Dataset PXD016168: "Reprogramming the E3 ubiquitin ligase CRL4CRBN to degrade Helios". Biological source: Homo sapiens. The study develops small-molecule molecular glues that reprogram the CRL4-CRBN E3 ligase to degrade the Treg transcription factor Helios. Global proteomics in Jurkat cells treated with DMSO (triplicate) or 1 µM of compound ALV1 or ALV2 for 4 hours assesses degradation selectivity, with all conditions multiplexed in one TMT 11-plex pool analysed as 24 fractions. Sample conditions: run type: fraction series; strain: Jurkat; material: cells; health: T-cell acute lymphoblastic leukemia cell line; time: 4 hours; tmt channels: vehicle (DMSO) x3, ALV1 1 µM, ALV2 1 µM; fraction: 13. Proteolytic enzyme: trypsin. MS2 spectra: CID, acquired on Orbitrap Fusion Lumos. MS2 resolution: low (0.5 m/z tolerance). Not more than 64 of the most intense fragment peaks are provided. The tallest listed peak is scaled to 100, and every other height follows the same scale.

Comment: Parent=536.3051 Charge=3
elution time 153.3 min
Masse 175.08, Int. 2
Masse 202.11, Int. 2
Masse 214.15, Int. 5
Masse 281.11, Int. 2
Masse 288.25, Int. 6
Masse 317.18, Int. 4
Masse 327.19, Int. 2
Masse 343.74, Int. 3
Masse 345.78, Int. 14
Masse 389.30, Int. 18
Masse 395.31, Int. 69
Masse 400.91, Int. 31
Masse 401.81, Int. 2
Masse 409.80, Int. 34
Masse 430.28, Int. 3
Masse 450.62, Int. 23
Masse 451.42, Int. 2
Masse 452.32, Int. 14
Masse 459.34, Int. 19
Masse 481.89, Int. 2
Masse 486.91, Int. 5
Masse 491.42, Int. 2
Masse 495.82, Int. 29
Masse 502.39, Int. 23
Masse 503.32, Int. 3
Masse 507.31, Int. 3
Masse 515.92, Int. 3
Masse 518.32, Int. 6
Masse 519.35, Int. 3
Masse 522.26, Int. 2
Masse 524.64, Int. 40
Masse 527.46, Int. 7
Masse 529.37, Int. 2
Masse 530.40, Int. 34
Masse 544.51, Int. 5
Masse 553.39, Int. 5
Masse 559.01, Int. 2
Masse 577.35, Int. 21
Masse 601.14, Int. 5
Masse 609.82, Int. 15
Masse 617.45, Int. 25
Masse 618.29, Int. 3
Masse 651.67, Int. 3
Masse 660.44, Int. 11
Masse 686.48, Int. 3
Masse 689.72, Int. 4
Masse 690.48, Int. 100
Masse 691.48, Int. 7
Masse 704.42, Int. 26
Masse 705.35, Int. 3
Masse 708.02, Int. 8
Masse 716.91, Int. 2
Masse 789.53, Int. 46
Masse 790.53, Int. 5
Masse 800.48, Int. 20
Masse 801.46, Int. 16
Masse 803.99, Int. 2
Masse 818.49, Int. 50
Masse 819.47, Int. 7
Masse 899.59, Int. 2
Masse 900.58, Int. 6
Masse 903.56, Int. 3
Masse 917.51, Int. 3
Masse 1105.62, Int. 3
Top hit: [TMT6plex]-EAFLVNSDLTLR - 0.99
Theoretical neutral mass: 1605.8929 Da; Explained intensity: 82%; Protein match: Origin recognition complex subunit 2 (ORC2, Q13416); Measured neutral mass: 1605.893 Da; Order taken from the database: E1-A2
Interpreted peaks: 175.08 y1 | 288.25 y2 | 343.74 y6-H2O²⁺ | 345.78 b4²⁺ | 389.30 y3 | 395.31 b5²⁺ | 400.91 y7-H2O²⁺ | 409.80 y7²⁺ | 430.28 b2 | 452.32 b6²⁺ | 459.34 y8²⁺ | 486.91 b7-H2O²⁺ | 495.82 b7²⁺ | 502.39 y4 | 503.32 y4 isotope | 515.92 y9²⁺ | 530.40 precursor-H2O³⁺ | 544.51 b8-H2O²⁺ | 553.39 b8²⁺ | 577.35 b3 | 609.82 b9²⁺ | 617.45 y5 | 618.29 y5 isotope | 660.44 b10²⁺ | 686.48 y6-H2O | 690.48 b4 | 691.48 b4 isotope | 704.42 y6 | 705.35 y6 isotope | 708.02 b11-H2O²⁺ | 789.53 b5 | 790.53 b5 isotope | 800.48 y7-H2O | 818.49 y7 | 819.47 y7 isotope | 899.59 y8-H2O | 903.56 b6 | 917.51 y8 | 1105.62 b8